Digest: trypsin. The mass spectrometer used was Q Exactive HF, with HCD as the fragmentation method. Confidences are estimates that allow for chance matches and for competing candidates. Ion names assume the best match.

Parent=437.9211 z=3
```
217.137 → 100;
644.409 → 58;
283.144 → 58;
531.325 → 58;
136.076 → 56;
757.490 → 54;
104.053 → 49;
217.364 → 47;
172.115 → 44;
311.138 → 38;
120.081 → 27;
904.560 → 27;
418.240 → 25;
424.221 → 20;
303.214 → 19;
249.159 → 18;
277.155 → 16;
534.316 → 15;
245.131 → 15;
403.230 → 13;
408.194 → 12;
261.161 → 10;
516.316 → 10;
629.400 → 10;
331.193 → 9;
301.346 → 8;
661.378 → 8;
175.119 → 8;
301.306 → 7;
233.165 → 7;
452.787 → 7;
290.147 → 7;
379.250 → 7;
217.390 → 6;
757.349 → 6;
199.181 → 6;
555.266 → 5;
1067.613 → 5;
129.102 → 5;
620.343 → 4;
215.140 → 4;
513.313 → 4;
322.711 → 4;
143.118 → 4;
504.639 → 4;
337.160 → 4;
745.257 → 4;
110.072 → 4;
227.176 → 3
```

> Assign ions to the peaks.
303.214 y2
418.240 y3
531.325 y4
644.409 y5
322.711 y5^2
757.490 y6
379.250 y6^2
904.560 y7
452.787 y7^2
1067.613 y8
534.316 y8^2
245.131 b2
408.194 b3
555.266 b4
129.102 y1-H2O
513.313 y4-H2O
217.137 a2
199.181 internal LL-CO
227.176 internal LL
233.165 internal FL-CO
249.159 internal IY-CO
261.161 internal FL
277.155 internal IY
283.144 internal YF-CO
311.138 internal YF
424.221 internal IYF
104.053 immonium M
120.081 immonium F
136.076 immonium Y

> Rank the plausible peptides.
1. MIYFLLLDRK (0.99)